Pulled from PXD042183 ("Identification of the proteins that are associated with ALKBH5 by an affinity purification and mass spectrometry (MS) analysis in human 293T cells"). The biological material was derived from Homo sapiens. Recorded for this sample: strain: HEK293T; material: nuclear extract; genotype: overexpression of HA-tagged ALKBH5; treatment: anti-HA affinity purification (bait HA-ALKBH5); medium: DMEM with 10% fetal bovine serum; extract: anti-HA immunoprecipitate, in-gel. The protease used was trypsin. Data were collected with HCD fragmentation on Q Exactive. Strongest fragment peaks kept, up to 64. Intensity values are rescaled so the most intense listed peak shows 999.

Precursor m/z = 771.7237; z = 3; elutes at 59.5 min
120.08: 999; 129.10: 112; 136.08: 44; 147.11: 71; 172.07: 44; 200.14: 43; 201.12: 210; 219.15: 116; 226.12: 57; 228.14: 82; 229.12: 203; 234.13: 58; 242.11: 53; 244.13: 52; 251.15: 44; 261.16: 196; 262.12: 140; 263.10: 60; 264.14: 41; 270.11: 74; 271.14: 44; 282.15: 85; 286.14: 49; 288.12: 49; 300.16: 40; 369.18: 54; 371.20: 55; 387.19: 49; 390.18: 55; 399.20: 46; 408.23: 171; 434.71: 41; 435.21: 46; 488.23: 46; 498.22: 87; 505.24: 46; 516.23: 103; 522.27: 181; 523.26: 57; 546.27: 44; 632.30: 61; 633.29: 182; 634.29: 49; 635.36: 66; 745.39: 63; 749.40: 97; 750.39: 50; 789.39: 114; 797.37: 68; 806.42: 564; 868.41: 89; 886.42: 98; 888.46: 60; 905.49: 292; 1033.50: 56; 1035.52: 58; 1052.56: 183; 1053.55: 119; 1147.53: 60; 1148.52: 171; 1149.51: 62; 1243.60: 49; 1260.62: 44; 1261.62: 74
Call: VEGTEPTTAFN[Deamidated]LFVGNLNFNK
Reliability: uncertain, 55%
Competing matches: VEGTEPTTAFNLFVGNLNFNK with an M+1 precursor [uncertain, 40%]
A deamidated peptide is hard to tell from a heavier isotope of the unmodified one.
Source protein: Nucleolin (NCL, P19338) | Residues: 298-318 | Organism: Homo sapiens | Precursor neutral mass: 2312.149 Da
Peak labels, assuming the first:
120.08: 999 = immonium F; 129.10: 112 = y1-H2O; 136.08: 44 = n/a; 147.11: 71 = y1; 172.07: 44 = GN internal; 200.14: 43 = NL-CO internal; 201.12: 210 = a2; 219.15: 116 = n/a; 226.12: 57 = n/a; 228.14: 82 = NL internal; 229.12: 203 = b2; 234.13: 58 = NF-CO internal; 242.11: 53 = n/a; 244.13: 52 = y2-NH3; 251.15: 44 = n/a; 261.16: 196 = y2; 262.12: 140 = NF internal; 263.10: 60 = n/a; 264.14: 41 = n/a; 270.11: 74 = n/a; 271.14: 44 = VGN internal; 282.15: 85 = PTT-H2O internal; 286.14: 49 = b3; 288.12: 49 = n/a; 300.16: 40 = PTT internal; 369.18: 54 = b4-H2O; 371.20: 55 = PTTA internal; 387.19: 49 = b4; 390.18: 55 = n/a; 399.20: 46 = n/a; 408.23: 171 = y3; 434.71: 41 = n/a; 435.21: 46 = n/a; 488.23: 46 = n/a; 498.22: 87 = b5-H2O; 505.24: 46 = y4-NH3; 516.23: 103 = b5; 522.27: 181 = y4; 523.26: 57 = n/a; 546.27: 44 = n/a; 632.30: 61 = n/a; 633.29: 182 = PTTAFN[Deamidated] internal; 634.29: 49 = n/a; 635.36: 66 = y5; 745.39: 63 = n/a; 749.40: 97 = y6; 750.39: 50 = n/a; 789.39: 114 = y7-NH3; 797.37: 68 = b8-H2O; 806.42: 564 = y7; 868.41: 89 = b9-H2O; 886.42: 98 = b9; 888.46: 60 = y8-NH3; 905.49: 292 = y8; 1033.50: 56 = b10; 1035.52: 58 = y9-NH3; 1052.56: 183 = y9; 1053.55: 119 = n/a; 1147.53: 60 = n/a; 1148.52: 171 = b11; 1149.51: 62 = n/a; 1243.60: 49 = b12-H2O; 1260.62: 44 = n/a; 1261.62: 74 = n/a